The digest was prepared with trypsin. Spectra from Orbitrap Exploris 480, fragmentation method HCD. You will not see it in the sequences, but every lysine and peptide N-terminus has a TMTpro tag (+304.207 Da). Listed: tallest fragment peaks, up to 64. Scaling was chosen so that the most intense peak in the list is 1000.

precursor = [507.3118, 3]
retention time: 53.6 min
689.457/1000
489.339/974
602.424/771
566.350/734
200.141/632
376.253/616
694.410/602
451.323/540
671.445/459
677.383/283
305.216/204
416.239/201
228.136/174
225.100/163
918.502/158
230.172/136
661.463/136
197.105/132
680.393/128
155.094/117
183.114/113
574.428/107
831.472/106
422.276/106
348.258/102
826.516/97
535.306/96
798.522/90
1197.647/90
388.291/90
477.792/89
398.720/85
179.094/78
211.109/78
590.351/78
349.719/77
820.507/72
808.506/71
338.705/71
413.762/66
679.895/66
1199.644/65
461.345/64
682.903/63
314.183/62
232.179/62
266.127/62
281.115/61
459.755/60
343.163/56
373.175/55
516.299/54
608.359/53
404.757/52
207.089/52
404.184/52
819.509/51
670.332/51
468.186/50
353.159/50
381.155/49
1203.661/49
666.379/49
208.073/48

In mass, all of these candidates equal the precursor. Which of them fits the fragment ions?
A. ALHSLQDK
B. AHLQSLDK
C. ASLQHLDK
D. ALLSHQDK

D
b and y ions matched: 10 for A, 5 for B, 5 for C and 16 for D.

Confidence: 0.99
Fragment assignments: internal-SH-CO (197.105), internal-SH-H2O (207.089), internal-SH (225.100), internal-HQ (266.127), cleaved tag (305.216), y_3-H2O^2 (338.705), a_1 (348.258), internal-SHQ (353.159), b_1 (376.253), internal-HQD (381.155), b_5-H2O^2 (404.757), b_5^2 (413.762), y_4^2 (416.239), y_1 (451.323), y_5^2 (459.755), a_2 (461.345), internal-SHQD (468.186), b_6^2 (477.792), b_2 (489.339), y_6^2 (516.299), b_7^2 (535.306), y_2 (566.350), a_3 (574.428), b_3 (602.424), a_4 (661.463), b_4-H2O (671.445), y_3-NH3 (677.383), b_4 (689.457), y_3 (694.410), a_5 (798.522), b_5-H2O (808.506), b_5 (826.516), y_4 (831.472), y_5 (918.502)